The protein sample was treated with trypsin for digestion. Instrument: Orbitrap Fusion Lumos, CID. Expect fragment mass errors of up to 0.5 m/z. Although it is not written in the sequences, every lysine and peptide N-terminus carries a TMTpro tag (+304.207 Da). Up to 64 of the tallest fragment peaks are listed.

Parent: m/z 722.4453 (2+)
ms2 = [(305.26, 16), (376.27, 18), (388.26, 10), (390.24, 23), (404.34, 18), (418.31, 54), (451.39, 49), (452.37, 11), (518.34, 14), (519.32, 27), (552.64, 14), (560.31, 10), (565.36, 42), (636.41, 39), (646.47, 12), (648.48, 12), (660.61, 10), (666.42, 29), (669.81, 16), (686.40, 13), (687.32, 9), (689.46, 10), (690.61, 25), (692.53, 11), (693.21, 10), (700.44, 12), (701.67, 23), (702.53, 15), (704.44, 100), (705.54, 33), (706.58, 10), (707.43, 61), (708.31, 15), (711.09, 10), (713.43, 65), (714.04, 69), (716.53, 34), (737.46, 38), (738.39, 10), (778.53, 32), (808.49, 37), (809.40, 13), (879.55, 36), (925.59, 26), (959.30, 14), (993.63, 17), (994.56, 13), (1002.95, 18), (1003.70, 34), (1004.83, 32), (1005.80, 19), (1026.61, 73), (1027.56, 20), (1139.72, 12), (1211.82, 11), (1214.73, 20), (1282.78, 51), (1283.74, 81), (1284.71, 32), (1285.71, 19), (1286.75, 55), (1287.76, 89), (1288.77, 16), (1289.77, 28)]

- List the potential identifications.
  LTFAAANK
ID confidence: almost certain

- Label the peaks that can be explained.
  b1 418.31
y1 451.39
y1 isotope 452.37
b2 519.32
y2 565.36
y3 636.41
b3-H2O 648.48
b3 666.42
y4-H2O 689.46
y4 707.43
y4 isotope 708.31
precursor-H2O 2+ 713.43
b4 737.46
b4 isotope 738.39
y5 778.53
b5 808.49
b5 isotope 809.40
b6 879.55
y6 925.59
b7 993.63
b7 isotope 994.56
y7 1026.61
y7 isotope 1027.56